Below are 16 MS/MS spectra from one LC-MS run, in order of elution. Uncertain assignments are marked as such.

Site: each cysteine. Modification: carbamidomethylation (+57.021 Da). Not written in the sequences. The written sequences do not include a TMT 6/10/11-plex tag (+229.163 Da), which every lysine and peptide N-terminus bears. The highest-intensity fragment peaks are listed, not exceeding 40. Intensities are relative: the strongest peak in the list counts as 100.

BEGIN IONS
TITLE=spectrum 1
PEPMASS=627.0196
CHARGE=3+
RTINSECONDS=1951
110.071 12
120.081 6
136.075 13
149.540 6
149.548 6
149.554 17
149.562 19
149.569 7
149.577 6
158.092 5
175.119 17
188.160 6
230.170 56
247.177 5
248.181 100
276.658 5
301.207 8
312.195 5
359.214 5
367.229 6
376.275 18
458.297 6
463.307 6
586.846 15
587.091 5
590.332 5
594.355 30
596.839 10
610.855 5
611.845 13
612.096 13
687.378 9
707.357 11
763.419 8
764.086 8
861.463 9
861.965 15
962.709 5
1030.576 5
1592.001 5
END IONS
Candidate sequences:
- AYQDQKPGTSGLR - 90%
Modified residues: only the fixed ones
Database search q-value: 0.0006
Peak identities:
mz,ion
230.170,tag ion
175.119,y1
586.846,y9^2
136.075,immonium Y
707.357,b4
596.839,b6^2
687.378,y7
301.207,b1
158.092,y1-17

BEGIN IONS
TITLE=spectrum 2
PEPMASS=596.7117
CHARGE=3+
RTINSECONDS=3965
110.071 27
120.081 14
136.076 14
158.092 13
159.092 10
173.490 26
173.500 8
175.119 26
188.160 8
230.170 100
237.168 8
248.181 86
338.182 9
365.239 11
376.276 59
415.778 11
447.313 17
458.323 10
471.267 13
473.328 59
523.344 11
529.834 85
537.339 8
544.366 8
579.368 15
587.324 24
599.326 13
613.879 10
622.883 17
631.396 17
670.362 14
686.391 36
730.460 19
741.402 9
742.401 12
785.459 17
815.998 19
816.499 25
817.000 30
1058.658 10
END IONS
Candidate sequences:
- VKGSLDVSAPK - 99%
Modified residues: only the fixed ones
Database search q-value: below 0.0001
Peak identities:
mz,ion
230.170,tag ion
529.834,b6^2
473.328,y2
376.276,y1
730.460,y5
622.883,b8^2
631.396,y4
579.368,b7^2
415.778,b4^2
613.879,b8-18^2
1058.658,b6
544.366,y3
237.168,y2^2
Probably mixed in: EVEVVASTAAGAPAQR (3+, m/z 595.66): y1 175.119, y4 471.267, b3 587.324, y6 599.326, y7 670.362, b4 686.391, y8 741.402, b5 785.459

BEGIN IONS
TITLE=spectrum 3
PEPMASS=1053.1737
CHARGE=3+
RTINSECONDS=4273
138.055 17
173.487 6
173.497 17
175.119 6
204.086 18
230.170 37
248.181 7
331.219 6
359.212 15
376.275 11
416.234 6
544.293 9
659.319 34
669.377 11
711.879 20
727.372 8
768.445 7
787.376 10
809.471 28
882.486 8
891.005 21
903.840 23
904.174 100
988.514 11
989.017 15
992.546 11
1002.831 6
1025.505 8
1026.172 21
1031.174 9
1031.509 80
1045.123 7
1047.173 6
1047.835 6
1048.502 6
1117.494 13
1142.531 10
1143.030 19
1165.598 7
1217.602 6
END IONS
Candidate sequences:
- EGQDQSQDM[+15.9949]ELVETRPSGDGTFQK with an M+1 precursor - 90%
Modified residues: oxidation on M9
Peak identities:
mz,ion
1031.509,parent-64^3
230.170,tag ion
659.319,b4
809.471,y5
711.879,y11^2
359.212,b1
1117.494,b8
376.275,y1
787.376,b5
544.293,b3
1165.598,y9
331.219,a1
416.234,b2
1047.173,parent-17^3

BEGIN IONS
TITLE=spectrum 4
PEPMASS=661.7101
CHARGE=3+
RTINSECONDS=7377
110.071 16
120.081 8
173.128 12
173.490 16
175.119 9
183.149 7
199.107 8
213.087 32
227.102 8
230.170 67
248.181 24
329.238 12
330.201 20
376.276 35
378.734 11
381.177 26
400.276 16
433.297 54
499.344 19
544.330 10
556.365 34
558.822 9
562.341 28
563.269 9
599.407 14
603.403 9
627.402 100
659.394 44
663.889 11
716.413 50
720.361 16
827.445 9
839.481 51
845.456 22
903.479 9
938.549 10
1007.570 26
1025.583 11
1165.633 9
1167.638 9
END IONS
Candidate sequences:
- VAVGAPDVSIEGPEGK - 99%
Modified residues: only the fixed ones
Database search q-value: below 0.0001
Peak identities:
mz,ion
627.402,b5
230.170,tag ion
433.297,y2
839.481,b7
716.413,y5
659.394,y4
376.276,y1
556.365,b4
213.087,int. PD
562.341,y3
1007.570,b9-18
845.456,y6
330.201,y4^2
499.344,b3
400.276,b2
599.407,a5
329.238,b1
1025.583,b9
544.330,y3-18
938.549,b8
827.445,y6-18
227.102,int. PE
199.107,int. PE-28

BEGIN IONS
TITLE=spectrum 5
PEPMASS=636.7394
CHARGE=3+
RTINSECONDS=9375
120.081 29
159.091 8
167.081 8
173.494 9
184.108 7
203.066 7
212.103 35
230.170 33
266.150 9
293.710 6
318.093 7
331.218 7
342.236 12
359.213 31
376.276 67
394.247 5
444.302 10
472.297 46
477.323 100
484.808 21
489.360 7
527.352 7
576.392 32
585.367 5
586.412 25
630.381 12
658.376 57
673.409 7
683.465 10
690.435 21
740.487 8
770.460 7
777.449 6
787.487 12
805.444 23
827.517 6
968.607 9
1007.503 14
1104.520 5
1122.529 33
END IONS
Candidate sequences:
- LREILNISGPPLK - 98%
Modified residues: only the fixed ones
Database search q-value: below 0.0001
Peak identities:
mz,ion
376.276,y1
230.170,tag ion
586.412,y3
484.808,b6^2
342.236,y4^2
683.465,y4
968.607,b6
740.487,y5
489.360,y2
827.517,y6
293.710,y3^2
Probably mixed in: ELWFSDDPNVTK (3+, m/z 637.01): b2 472.297, y2 477.323, y3 576.392, b3 658.376, y4 690.435, y5 787.487, b4 805.444, b6 1007.503, b7 1122.529

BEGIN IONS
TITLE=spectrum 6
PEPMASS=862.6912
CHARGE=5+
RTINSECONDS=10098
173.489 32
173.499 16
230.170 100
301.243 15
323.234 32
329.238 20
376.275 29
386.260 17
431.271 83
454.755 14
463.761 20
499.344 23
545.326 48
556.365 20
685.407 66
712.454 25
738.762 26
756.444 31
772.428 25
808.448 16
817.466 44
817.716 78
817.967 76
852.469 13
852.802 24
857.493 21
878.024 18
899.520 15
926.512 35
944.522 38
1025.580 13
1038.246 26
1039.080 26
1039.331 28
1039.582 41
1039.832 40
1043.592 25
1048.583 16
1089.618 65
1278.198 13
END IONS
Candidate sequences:
- VGLGEATSVPGTVKPEDKLEAPELDLDSELRK - 99%
Modified residues: only the fixed ones
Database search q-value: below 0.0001
Peak identities:
mz,ion
230.170,tag ion
431.271,y5^2
685.407,b5
1089.618,y23^3
545.326,y7^2
1039.582,b17-18^2
944.522,b8
926.512,b8-18
323.234,y3^2
756.444,b6
376.275,y1
738.762,y15^3
772.428,y11^2
712.454,int. PGTVK
1043.592,b9
852.802,y18^3+i
499.344,b3
857.493,b7
329.238,b1
556.365,b4
878.024,b14^2
386.260,b2
1048.583,b17^2
301.243,a1
852.469,y18^3
1025.580,b9-18
1278.198,y18^2

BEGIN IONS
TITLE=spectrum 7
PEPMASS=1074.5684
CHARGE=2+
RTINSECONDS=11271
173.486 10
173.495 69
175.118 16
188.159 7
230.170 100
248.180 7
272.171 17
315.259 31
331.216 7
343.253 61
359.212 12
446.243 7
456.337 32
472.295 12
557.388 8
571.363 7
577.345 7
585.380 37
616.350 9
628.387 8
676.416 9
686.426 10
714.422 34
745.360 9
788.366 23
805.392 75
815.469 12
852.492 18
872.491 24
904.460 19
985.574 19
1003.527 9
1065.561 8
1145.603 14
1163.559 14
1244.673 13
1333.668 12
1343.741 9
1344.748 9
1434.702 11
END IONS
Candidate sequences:
- LLEETGICVVPGSGFGQR - 99%
Modified residues: only the fixed ones
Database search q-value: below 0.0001
Peak identities:
mz,ion
230.170,tag ion
805.392,y8
343.253,b1
585.380,b3
714.422,b4
456.337,b2
315.259,a1
872.491,b6
788.366,y8-17
985.574,b7
904.460,y9
175.118,y1
1163.559,y11
1145.603,b8
1244.673,b9
1333.668,y13
815.469,b5
1434.702,y14
686.426,a4
1003.527,y10
1344.748,b10+i
1343.741,b10
1065.561,parent-18^2
557.388,a3
Probably mixed in: ELVGYYIESSVVGSGK (2+, m/z 1073.09): b2 472.295, b3 571.363, y4 577.345, b4 628.387, y5 676.416

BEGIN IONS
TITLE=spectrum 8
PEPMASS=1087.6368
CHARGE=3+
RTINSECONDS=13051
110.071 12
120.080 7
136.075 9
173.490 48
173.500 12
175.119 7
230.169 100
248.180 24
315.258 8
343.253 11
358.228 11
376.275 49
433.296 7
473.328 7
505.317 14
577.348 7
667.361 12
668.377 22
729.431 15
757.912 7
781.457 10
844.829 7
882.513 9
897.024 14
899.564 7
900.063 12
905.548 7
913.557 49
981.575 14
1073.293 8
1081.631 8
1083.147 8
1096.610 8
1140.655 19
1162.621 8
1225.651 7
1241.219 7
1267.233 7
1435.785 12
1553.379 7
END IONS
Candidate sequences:
- LTLGDREVELLKPIEDVTIYEK - 99%
Modified residues: only the fixed ones
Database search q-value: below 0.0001
Peak identities:
mz,ion
230.169,tag ion
376.275,y1
913.557,b12^2
668.377,y3
1140.655,b16^2
729.431,b5
505.317,y2
981.575,y6
897.024,y11^2
1435.785,y10
343.253,b1
781.457,y4
882.513,y5
136.075,immonium Y
315.258,a1
1096.610,y7
1081.631,parent-18^3
1083.147,b15^2
1225.651,y8

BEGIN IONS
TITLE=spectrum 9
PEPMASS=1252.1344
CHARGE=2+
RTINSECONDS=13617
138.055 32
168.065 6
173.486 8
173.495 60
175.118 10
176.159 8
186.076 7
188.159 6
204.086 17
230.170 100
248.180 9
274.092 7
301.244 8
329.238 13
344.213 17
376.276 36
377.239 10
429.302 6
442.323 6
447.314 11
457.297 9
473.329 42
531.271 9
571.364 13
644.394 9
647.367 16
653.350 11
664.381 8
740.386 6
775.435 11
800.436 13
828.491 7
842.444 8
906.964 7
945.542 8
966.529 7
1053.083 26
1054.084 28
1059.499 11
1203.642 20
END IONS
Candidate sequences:
- VLEGGDVSGALCLSQAWPGMAR - 90%
Modified residues: only the fixed ones
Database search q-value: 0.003
Peak identities:
mz,ion
230.170,tag ion
800.436,b6
329.238,b1
571.364,b3
175.118,y1
531.271,y5
301.244,a1
442.323,b2

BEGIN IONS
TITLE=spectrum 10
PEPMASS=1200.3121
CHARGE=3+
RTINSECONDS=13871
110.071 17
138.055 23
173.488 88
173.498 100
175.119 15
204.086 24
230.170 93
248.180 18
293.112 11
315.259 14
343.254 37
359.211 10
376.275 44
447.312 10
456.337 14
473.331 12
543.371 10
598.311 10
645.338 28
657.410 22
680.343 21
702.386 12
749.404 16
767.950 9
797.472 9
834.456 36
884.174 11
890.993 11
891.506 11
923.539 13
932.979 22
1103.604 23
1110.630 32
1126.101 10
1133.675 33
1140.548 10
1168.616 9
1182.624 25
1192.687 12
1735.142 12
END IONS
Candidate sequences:
- TSFDTFPDKVAIQLNDTHPALAIPELMR - 90%
Modified residues: only the fixed ones
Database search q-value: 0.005
Peak identities:
mz,ion
230.170,tag ion
834.456,b11^2
1110.630,y10
645.338,y5
680.343,b4
110.071,immonium H
749.404,b9^2
175.119,y1
890.993,b12^2
1140.548,b8
1126.101,b16^2

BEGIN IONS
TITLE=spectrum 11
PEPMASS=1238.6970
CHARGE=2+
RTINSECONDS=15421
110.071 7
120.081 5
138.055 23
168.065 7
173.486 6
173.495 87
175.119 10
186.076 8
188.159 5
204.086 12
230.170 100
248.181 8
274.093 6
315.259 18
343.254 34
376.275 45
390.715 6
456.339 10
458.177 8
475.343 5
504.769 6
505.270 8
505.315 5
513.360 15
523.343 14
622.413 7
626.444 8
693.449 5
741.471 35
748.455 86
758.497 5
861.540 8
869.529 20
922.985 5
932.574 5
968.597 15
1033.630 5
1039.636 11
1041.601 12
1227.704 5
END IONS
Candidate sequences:
- IIGLDQVAGMSETALPGAFK - 99%
Modified residues: only the fixed ones
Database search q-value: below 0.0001
Peak identities:
mz,ion
230.170,tag ion
748.455,y5
376.275,y1
741.471,b5
343.254,b1
869.529,b6
315.259,a1
513.360,b3
968.597,b7
523.343,y2
1039.636,b8
456.339,b2
861.540,y6
626.444,b4
1033.630,y8
1227.704,b10
120.081,immonium F
932.574,y7

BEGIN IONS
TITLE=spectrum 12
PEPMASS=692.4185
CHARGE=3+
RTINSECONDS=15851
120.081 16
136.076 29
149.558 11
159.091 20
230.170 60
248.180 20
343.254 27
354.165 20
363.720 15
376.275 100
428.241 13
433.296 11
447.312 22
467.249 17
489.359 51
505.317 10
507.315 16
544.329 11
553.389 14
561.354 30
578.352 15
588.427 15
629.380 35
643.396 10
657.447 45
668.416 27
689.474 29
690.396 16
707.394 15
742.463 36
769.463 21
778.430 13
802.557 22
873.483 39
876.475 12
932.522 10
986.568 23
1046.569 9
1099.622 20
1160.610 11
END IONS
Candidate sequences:
- IPIDTYNNILTVLK - 99%
Modified residues: only the fixed ones
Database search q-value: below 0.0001
Peak identities:
mz,ion
376.275,y1
230.170,tag ion
489.359,y2
136.076,immonium Y
689.474,y4
668.416,b4
343.254,b1
802.557,y5
769.463,b5
588.427,y3
553.389,b3
1160.610,b8
932.522,b6
1046.569,b7
Probably mixed in: ASLQLLEDVWENAK (3+, m/z 692.06): y2 447.312, y3 561.354, b4 629.380, y4 690.396, b5 742.463, y5 876.475, b8 1099.622

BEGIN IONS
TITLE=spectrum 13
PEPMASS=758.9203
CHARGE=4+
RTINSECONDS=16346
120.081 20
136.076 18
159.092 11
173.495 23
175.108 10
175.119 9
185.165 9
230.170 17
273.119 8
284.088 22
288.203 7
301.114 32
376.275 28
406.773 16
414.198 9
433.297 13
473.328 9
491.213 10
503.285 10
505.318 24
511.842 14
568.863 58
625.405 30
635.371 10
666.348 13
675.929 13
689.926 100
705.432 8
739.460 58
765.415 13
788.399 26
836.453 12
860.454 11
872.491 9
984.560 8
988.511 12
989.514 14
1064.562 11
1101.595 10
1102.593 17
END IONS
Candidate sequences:
- KGPAPLNLEVPTYEFTSDDLVIVG - 90%
Modified residues: only the fixed ones
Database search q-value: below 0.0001
Peak identities:
mz,ion
689.926,b9^2
568.863,b7^2
739.460,b10^2
625.405,b8^2
120.081,immonium F
136.076,immonium Y
230.170,tag ion
406.773,b4^2
511.842,b6^2
175.108,y2
491.213,int. PTYE
984.560,b14^2

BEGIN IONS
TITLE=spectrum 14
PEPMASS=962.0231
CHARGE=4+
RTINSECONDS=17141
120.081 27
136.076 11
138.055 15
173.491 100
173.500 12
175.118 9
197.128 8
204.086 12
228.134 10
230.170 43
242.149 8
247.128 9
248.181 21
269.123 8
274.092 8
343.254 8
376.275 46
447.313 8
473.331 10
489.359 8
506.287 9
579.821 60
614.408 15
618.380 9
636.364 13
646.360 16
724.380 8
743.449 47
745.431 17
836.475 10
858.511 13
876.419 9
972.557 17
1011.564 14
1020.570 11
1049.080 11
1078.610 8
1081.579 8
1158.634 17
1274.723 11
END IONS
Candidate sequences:
- SITDVINIGIGGSDLGPLM[+15.9949]VTEALKPYSAEGPR - 60%
Peak identities:
mz,ion
230.170,tag ion
745.431,b5
972.557,b7
646.360,b4
858.511,b6
136.076,immonium Y
876.419,y8
175.118,y1

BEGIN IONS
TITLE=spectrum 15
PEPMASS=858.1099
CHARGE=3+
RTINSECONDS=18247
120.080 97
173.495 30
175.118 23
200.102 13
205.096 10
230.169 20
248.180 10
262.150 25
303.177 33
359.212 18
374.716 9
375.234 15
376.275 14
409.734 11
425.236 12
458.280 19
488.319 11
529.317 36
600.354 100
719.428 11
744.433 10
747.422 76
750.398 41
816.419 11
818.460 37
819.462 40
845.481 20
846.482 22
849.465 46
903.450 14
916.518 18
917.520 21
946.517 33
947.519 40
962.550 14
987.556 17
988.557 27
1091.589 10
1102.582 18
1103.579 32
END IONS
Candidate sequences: no peptide assigned

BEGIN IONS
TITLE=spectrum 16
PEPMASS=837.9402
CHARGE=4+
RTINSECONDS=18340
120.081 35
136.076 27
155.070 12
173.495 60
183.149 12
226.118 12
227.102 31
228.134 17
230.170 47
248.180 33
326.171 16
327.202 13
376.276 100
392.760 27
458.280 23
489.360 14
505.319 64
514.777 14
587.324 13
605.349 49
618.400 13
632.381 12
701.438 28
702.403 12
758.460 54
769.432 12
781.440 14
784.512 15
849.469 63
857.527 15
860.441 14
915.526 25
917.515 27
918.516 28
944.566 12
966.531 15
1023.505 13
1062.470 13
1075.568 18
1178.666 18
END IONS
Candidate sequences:
- EVFPFPEVSQDELNEINQFVGPVEK - 90%
Modified residues: only the fixed ones
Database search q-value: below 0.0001
Peak identities:
mz,ion
376.276,y1
505.319,y2
849.469,b5
758.460,y5
605.349,b3
230.170,tag ion
120.081,immonium F
227.102,int. PE
701.438,y4
458.280,b2
1075.568,b7
228.134,int. LN
326.171,int. PEV
857.527,y6
702.403,b4

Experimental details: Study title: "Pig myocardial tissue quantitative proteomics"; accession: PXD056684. The material is from Sus scrofa domesticus. Experimental condition: strain: Large White; material: myocardial tissue. Protease for the digest: trypsin. Instrument used: Orbitrap Fusion. Fragmentation used: HCD.